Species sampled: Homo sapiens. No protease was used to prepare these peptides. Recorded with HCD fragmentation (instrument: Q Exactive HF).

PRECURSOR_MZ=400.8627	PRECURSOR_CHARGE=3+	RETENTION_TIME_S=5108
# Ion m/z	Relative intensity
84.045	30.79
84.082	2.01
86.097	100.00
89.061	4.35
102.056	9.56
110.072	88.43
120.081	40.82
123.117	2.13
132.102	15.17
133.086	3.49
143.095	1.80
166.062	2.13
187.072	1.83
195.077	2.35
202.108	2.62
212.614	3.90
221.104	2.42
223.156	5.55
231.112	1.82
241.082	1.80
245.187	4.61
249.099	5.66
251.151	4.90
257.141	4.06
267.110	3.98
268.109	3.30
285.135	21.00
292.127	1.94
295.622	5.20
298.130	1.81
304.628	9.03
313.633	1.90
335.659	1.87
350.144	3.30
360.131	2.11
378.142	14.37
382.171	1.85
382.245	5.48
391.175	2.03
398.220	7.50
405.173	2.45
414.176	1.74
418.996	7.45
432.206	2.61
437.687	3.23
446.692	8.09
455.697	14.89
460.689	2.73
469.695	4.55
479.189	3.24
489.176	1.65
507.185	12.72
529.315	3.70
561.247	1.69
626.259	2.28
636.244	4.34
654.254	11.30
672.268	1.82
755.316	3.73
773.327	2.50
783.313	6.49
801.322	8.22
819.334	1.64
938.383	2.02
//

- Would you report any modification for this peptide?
  No, there is none to report.

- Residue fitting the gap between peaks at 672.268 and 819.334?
  The gap amounts to 147.066; the matching residue is phenylalanine (F) at residue mass 147.068.

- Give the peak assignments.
  - 132.102: y1+
- 245.187: y2+
- 382.245: y3+
- 529.315: y4+
- 672.268: b5+
- 819.334: b6+
- 241.082: b2-H2O+
- 378.142: b3-H2O+
- 507.185: b4-H2O+
- 654.254: b5-H2O+
- 801.322: b6-H2O+
- 938.383: b7-H2O+
- 469.695: b7-H2O++
- 102.056: a1+
- 223.156: int(HI-CO)
- 249.099: int(EH-H2O)
- 251.151: int(HI)
- 257.141: int(FH-CO)
- 267.110: int(EH)
- 285.135: int(FH)
- 398.220: int(FHI)
- 414.176: int(HEF)
- 432.206: int(FFH)
- 561.247: int(HEFF)
- 84.045: imm. E-H2O
- 86.097: imm. L/I
- 110.072: imm. H
- 120.081: imm. F

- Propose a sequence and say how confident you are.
  EEHEFFHIL [firm, 99%]

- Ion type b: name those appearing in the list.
  b5 and b6.